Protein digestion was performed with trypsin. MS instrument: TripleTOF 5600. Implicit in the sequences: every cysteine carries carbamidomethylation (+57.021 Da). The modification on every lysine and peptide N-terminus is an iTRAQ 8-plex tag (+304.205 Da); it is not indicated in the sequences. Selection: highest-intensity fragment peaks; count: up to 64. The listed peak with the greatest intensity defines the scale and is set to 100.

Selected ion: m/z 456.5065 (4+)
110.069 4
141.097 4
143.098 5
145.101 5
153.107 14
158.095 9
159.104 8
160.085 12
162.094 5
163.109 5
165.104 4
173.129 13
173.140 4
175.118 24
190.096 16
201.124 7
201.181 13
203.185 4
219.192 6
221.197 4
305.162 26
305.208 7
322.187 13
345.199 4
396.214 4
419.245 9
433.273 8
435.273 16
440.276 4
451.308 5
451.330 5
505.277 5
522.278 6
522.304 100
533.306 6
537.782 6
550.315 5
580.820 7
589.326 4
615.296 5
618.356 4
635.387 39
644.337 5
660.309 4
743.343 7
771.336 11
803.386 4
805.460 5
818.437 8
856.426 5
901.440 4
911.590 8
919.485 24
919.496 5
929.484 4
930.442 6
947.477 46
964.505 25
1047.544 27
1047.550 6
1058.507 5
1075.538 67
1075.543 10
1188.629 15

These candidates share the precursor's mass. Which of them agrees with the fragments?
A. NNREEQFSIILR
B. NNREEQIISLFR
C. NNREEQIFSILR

B fits best.

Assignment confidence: near certain
Ion assignments: y1-NH3+ at 158.095 | int. IS-CO at 173.129 | y1+ at 175.118 | int. IS at 201.124 | y2-NH3+ at 305.162 | y2+ at 322.187 | b3++ at 345.199 | y3+ at 435.273 | y4-NH3+ at 505.277 | y4+ at 522.304 | b2+ at 533.306 | y5-NH3+ at 618.356 | y5+ at 635.387 | b4+ at 818.437 | a5+ at 919.485 | b5-H2O+ at 929.484 | b5-NH3+ at 930.442 | b5+ at 947.477 | a6+ at 1047.550 | b6-NH3+ at 1058.507 | b6+ at 1075.543 | b7+ at 1188.629